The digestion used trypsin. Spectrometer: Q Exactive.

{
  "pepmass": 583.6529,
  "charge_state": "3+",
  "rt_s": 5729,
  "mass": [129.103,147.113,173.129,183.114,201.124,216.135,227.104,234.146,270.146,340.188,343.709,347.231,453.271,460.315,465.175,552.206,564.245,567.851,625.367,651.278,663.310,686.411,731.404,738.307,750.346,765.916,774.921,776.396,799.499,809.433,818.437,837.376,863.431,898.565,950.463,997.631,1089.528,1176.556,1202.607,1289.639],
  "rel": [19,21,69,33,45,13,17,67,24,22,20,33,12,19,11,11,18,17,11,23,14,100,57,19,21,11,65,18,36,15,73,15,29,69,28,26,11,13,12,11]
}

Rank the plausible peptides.
1. LSSPDDHVVLPEIISK: almost certain, 99%

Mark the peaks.
y6 = 686.411 | y15²⁺ = 818.437 | a2 = 173.129 | y8 = 898.565 | y2 = 234.146 | y14²⁺ = 774.921 | y13²⁺ = 731.404 | b2 = 201.124 | y7 = 799.499 | y3 = 347.231 | b2-H2O = 183.114 | b9 = 950.463 | y9 = 997.631 | b3-H2O = 270.146 | int LPE = 340.188 | y1 = 147.113 | y6²⁺ = 343.709 | y4 = 460.315 | y1-H2O = 129.103 | int PDDHV = 564.245 | y10²⁺ = 567.851 | int PE = 227.104 | y15-H2O²⁺ = 809.433 | int PDDHVV = 663.310 | y2-H2O = 216.135 | int LPEI = 453.271 | int PDDH = 465.175 | b12 = 1289.639 | y11²⁺ = 625.367 | y14-H2O²⁺ = 765.916